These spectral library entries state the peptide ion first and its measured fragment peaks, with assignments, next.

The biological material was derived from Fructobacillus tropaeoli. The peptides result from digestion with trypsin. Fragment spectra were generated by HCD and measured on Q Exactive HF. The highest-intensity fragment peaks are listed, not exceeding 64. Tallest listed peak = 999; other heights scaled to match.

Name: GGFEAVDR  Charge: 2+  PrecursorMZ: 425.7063
70.0657 26
72.0814 59 Imm-V
74.0606 11
84.0449 18 Imm-E-H2O
84.0815 21
86.0970 149
87.0557 37 a2
101.0711 10
102.0553 26 Imm-E
112.0872 11 Imm-R-NH3
115.0503 31 b2
120.0809 999 Imm-F
129.1024 18
143.1181 12
147.1124 12
158.0562 11
158.0923 15 y1-NH3
175.1189 203 y1
177.1022 71 internal-GF-CO
180.1016 60
186.0902 12
197.1276 11
201.0870 11 internal-EA
204.1339 20
205.0970 24 internal-GF
217.0974 13
244.0962 10
249.1234 77 internal-FE-CO
262.1185 48 b3
273.1190 44 y2-NH3
277.1181 62 internal-FE
290.1449 53 y2
303.7230 16
348.1567 12 internal-FEA
372.1878 13 y3-NH3
389.2141 95 y3
390.2253 12
443.2260 14 y4-NH3
460.2509 337 y4
491.2824 11
571.2834 63 y5-H2O
589.2937 173 y5
Assignment confidence: 0.99

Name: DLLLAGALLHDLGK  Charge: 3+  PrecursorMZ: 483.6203
63.0602 10
70.0659 39
72.0814 24
82.1502 10
84.0812 169 Imm-K-NH3
86.0969 999 Imm-L/I
88.0399 22 a1
89.0602 16
101.0711 23 internal-AG-CO
110.0714 39 Imm-H
117.9578 12
129.0553 16
129.0661 41 internal-AG
129.1024 92 y1-H2O
130.0863 41 y1-NH3
136.0757 12
141.1024 40
147.1128 67 y1
149.5339 10
155.0814 22
156.1023 26
157.1330 99 internal-LA-CO
183.1129 50
184.0970 20
185.1287 56 internal-LA
186.1231 13 y2-H2O
197.1279 12
199.1805 215 internal-LL-CO
200.1023 63 internal-AGA
201.1232 739 a2
204.1338 69 y2
214.5306 12
217.1351 11
227.1751 80 internal-LL
229.1182 318 b2
242.1497 94 internal-LAG
251.1495 16 internal-LH
253.0937 39 internal-HD
285.1922 60
300.7435 11
303.7162 60
303.7610 28
313.1858 59 internal-LAGA
317.2192 60 y3
342.2024 64 b3
348.1660 13
366.1776 44 internal-LHD
381.2502 13
426.2699 21
432.2412 58 y4
462.2731 12 y9²⁺
479.2576 19 internal-LLHD
497.7893 21 y10²⁺
551.2928 13 y5-H2O
560.3037 17
569.3040 91 y5
607.3274 18
655.4717 13
658.3079 26
678.3574 17
682.3882 44 y6
683.3815 22
714.3961 28
Assignment confidence: 0.99